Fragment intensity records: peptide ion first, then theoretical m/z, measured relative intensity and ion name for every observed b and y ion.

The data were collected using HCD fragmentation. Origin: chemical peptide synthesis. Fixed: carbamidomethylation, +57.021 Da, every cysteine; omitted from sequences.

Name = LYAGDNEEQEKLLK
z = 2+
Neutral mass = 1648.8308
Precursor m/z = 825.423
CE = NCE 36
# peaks
147.113:100[y1]  277.155:96[b2]  501.376:30[y4]  1130.605:29[y9]  1373.691:28[y12]  260.197:25[y2]  687.349:23[y12++]  1302.654:22[y11]

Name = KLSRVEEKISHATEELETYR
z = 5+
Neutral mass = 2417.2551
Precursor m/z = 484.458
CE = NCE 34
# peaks
175.119:100[y1]  439.230:89[y3]  568.273:70[y4]  338.182:44[y2]  569.285:27[y14+++]  536.962:25[b14+++]  579.976:15[b15+++]  869.460:15[b15++]
493.947:14[b13+++]  460.265:13[b12+++]  681.357:13[y5]  654.375:12[b11++]  689.894:9[b12++]  804.939:8[b14++]  220.119:8[y3++]  740.418:6[b13++]
242.186:6[b2]  357.219:4[b6++]

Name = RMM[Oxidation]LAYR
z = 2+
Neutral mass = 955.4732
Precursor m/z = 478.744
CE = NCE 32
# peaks
175.119:100[y1]  619.305:32[b5]  782.369:24[b6]  548.268:19[b4]  522.303:15[y4]  800.379:7[y6]  669.339:6[y5]  409.219:5[y3]
338.182:4[y2]  274.638:4[b4++]